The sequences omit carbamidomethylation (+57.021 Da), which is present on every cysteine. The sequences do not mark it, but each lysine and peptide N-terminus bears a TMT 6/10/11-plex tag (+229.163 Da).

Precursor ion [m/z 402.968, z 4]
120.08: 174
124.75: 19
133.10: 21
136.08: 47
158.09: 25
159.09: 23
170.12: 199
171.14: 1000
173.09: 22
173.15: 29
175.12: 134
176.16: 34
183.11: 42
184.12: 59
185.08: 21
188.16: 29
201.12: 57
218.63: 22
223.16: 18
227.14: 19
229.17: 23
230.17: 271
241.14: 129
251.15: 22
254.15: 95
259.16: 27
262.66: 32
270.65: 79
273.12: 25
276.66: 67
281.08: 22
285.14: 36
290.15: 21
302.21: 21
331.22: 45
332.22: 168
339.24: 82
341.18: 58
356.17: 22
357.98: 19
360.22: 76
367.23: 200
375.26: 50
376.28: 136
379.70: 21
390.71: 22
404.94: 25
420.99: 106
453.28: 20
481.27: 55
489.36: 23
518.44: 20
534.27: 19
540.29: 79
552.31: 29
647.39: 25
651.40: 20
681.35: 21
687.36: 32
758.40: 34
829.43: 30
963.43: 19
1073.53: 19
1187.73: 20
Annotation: 120.08: imm F, 158.09: y1-NH3, 175.12: y1, 184.12: b1²⁺, 230.17: tag ion, 241.14: b2²⁺, 270.65: y4²⁺, 273.12: y2-NH3, 276.66: b3²⁺, 290.15: y2, 339.24: a1, 341.18: b4²⁺, 356.17: AFH internal, 367.23: b1, 379.70: y6²⁺, 390.71: b5²⁺, 453.28: a2, 481.27: b2, 540.29: y4, 552.31: b3, 681.35: b4, 687.36: y5, 758.40: y6, 829.43: y7
Match: HNAEVAAFHLDR, probability 99%
Modifications: only the fixed ones
Share of listed intensity explained: 39%
Backbone bonds with an ion: 10 of 11
Protein: Glycosaminoglycan xylosylkinase (Fam20b, Q8VCS3)
Protein positions: 144-155
Species: Mus musculus

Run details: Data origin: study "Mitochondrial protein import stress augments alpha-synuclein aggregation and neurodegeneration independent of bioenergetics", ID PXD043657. Sample source (organism): Mus musculus. Experimental condition: material: spinal cord, Triton X-100 insoluble fraction; extract: 0.5% Triton X-100 insoluble fraction. Peptides were generated by digestion with trypsin. MS used: Orbitrap Fusion Lumos.